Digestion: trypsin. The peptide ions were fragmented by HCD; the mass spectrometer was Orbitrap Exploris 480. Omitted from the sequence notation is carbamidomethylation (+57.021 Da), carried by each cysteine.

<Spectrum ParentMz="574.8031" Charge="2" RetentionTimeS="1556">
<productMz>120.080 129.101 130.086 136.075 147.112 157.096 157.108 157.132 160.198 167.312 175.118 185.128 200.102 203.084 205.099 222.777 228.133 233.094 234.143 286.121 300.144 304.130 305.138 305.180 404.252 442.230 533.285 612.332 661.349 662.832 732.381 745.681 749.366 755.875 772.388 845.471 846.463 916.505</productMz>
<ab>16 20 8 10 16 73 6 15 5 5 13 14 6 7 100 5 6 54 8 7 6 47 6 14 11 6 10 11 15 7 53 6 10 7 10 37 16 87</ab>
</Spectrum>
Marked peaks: {"147.112": "y1", "234.143": "y2", "305.180": "y3", "404.252": "y4", "533.285": "y5", "661.349": "y6", "732.381": "y7", "845.471": "y8", "916.505": "y9", "233.094": "b2", "304.130": "b3", "129.101": "y1-H2O", "130.086": "y1-NH3", "286.121": "b3-H2O", "205.099": "a2", "157.132": "internal-AL-CO", "185.128": "internal-AL", "200.102": "internal-AQ", "203.084": "internal-MA", "442.230": "internal-LAQE"}
Rank 1: TMALAQEVASK
Assignment confidence: 99%
Molecular formula: C48H85N13O17S
Precursor mass error: +0.8 ppm
Matched intensity: 71%
Neutral mass: 1147.592 Da
Peptide ends: one end was not made by the enzyme
Residues the ladder does not order: T1-M2